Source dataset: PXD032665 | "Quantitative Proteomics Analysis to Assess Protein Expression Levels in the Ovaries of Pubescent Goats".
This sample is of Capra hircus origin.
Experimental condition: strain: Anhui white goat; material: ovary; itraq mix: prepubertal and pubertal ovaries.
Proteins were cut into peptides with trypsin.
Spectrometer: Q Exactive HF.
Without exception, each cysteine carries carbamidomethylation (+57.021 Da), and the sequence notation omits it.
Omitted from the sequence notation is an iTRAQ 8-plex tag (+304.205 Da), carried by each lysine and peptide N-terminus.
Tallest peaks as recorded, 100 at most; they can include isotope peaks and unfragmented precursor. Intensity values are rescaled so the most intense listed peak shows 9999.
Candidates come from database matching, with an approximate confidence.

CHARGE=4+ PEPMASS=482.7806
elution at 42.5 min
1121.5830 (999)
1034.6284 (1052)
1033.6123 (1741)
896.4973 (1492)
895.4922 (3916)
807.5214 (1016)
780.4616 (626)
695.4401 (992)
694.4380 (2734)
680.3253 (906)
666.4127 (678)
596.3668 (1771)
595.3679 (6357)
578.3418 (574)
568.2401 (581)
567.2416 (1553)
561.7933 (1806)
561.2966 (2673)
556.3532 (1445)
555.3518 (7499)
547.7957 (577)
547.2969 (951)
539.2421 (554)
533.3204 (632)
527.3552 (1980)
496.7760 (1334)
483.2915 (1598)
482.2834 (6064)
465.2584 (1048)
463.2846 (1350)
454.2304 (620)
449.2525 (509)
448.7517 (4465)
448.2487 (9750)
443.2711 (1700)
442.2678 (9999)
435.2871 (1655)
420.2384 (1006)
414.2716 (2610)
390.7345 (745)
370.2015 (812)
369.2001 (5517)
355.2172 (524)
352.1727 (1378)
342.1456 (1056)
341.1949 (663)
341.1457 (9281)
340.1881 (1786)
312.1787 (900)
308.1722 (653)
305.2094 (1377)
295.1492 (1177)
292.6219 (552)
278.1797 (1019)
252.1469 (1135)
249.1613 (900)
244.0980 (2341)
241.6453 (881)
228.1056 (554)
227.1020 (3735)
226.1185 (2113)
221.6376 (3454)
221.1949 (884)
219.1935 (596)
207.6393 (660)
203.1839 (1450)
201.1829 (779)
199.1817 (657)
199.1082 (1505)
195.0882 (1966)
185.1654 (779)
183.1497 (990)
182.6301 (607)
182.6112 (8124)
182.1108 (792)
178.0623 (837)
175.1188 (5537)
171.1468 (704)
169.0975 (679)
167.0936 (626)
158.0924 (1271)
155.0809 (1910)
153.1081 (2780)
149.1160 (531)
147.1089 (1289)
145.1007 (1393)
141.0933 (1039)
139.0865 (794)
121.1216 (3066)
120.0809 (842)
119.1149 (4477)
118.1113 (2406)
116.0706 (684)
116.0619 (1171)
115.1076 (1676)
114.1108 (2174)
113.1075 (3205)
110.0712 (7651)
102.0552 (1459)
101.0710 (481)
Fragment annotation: {"102.0552": "immonium E", "110.0712": "immonium H", "113.1075": "reporter ion", "114.1108": "reporter ion", "115.1076": "reporter ion", "118.1113": "reporter ion", "119.1149": "reporter ion", "121.1216": "reporter ion", "155.0809": "internal PG", "158.0924": "y1-NH3", "167.0936": "internal GH-CO", "175.1188": "y1", "195.0882": "internal GH", "199.1082": "internal PE-CO", "221.6376": "b1^2", "226.1185": "internal PGA", "227.1020": "internal PE", "228.1056": "internal PE+i", "241.6453": "y4^2", "278.1797": "b2^2", "295.1492": "y2-NH3", "305.2094": "tag ion", "308.1722": "internal LGH", "312.1787": "y2", "340.1881": "internal PEL", "341.1457": "internal PGAD", "341.1949": "internal PEL+i", "342.1456": "internal PGAD+i", "352.1727": "y3-NH3", "355.2172": "b4^2", "369.2001": "y3", "370.2015": "y3+i", "390.7345": "b5^2", "414.2716": "a1", "442.2678": "b1", "443.2711": "b1+i", "448.2487": "b6^2", "448.7517": "b6^2+i", "449.2525": "b6^2+2i", "465.2584": "y4-NH3", "496.7760": "b7^2", "527.3552": "a2", "555.3518": "b2", "556.3532": "b2+i", "561.2966": "b8^2", "561.7933": "b8^2+i", "567.2416": "internal PGADPE", "568.2401": "internal PGADPE+i", "578.3418": "y5-NH3", "595.3679": "y5", "596.3668": "y5+i", "694.4380": "y6", "695.4401": "y6+i", "780.4616": "b5", "807.5214": "y7", "895.4922": "b6", "896.4973": "b6+i", "1033.6123": "y9", "1121.5830": "b8"}
Best candidate: HLPGADPELVLLGHR [near certain, 99%]
Monoisotopic mass: 1927.0946 Da
Mass error: -0.7 ppm
Bonds covered: 13 of 14
Order not shown by the fragments: P3-G4